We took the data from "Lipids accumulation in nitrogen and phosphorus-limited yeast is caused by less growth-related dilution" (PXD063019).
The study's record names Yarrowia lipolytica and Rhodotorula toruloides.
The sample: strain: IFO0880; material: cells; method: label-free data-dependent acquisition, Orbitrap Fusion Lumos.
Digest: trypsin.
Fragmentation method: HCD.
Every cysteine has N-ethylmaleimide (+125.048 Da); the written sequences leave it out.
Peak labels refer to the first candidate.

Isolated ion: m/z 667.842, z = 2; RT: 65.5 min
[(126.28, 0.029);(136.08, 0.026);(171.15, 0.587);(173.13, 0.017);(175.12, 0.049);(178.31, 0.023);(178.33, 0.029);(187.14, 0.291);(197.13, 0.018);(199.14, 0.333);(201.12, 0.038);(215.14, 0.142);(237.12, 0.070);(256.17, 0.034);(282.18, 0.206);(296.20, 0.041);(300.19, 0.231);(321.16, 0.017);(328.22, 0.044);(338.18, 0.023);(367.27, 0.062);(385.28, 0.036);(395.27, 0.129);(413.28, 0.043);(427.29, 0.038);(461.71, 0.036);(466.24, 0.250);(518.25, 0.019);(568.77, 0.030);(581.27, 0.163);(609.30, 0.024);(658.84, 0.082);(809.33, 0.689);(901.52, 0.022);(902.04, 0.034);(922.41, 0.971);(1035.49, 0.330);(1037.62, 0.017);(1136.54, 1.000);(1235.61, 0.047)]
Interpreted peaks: 136.08 Imm-Y, 171.15 a2, 173.13 internal VT-CO, 175.12 y1, 187.14 internal TI-CO, 197.13 internal TI-H2O, 199.14 b2, 201.12 internal VT, 215.14 internal TI, 282.18 b3-H2O, 300.19 b3, 321.16 y2-NH3, 328.22 internal TIL, 338.18 y2, 385.28 a4, 395.27 b4-H2O, 413.28 b4, 427.29 internal VTIL, 461.71 y7^2, 466.24 y4, 518.25 y8^2, 568.77 y9^2, 581.27 y5, 609.30 y10-H2O^2, 658.84 precursor-H2O^2, 809.33 y6, 922.41 y7, 1035.49 y8, 1136.54 y9, 1235.61 y10
Possible peptides: {"VVTILCDGAYR": "99%"}
Molecular formula: C59H95N15O18S; Monoisotopic mass: 1333.6700 Da; Share of listed intensity explained: 94%; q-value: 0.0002